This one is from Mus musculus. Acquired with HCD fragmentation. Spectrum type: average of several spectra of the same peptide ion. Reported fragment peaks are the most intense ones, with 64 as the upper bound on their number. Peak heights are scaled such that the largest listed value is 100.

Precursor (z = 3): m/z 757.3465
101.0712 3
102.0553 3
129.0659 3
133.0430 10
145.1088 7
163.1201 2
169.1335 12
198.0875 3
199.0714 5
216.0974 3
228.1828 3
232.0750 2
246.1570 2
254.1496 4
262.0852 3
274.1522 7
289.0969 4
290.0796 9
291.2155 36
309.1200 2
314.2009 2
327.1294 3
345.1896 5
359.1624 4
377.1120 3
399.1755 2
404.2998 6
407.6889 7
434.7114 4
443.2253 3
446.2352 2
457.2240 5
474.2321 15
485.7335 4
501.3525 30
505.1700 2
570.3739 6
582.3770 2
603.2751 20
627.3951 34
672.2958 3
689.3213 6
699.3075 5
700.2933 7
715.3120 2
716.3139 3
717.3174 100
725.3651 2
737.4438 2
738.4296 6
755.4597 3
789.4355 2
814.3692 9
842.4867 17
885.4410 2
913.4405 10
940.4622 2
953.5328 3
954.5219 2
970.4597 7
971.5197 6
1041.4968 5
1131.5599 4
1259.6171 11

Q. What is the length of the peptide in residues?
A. The peptide has 18 residues.

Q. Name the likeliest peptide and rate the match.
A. [iTRAQ4plex]-EAEENPVGAC[Carbamidomethyl]ESQGS[Phospho]PLK[iTRAQ4plex] (0.99)

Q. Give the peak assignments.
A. 101.0712 = imm(Q); 102.0553 = imm(E); 129.0659 = int(GA); 133.0430 = imm(C(cam)); 145.1088 = cleaved tag; 198.0875 = int(SQ-18); 216.0974 = int(SQ); 232.0750 = int(AC[Carbamidomethyl]); 246.1570 = a1; 254.1496 = int(PVG); 262.0852 = int(C[Carbamidomethyl]E-28); 274.1522 = b1; 289.0969 = int(GAC[Carbamidomethyl]); 290.0796 = int(C[Carbamidomethyl]E); 291.2155 = y1; 314.2009 = y5-98(2+); 345.1896 = b2; 377.1120 = int(C[Carbamidomethyl]ES); 404.2998 = y2; 446.2352 = a3; 474.2321 = b3; 501.3525 = y3; 505.1700 = int(C[Carbamidomethyl]ESQ); 570.3739 = y4-98; 603.2751 = b4; 627.3951 = y5-98; 689.3213 = a5; 699.3075 = b5-18; 700.2933 = b5-17; 717.3174 = b5; 725.3651 = y5; 755.4597 = y6-98; 814.3692 = b6; 842.4867 = y7-98; 885.4410 = a7; 913.4405 = b7; 940.4622 = y7; 970.4597 = b8; 971.5197 = y8-98; 1041.4968 = b9; 1131.5599 = y9-98; 1259.6171 = y11-98

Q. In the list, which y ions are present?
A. y1, y2, y3, y5 and y7.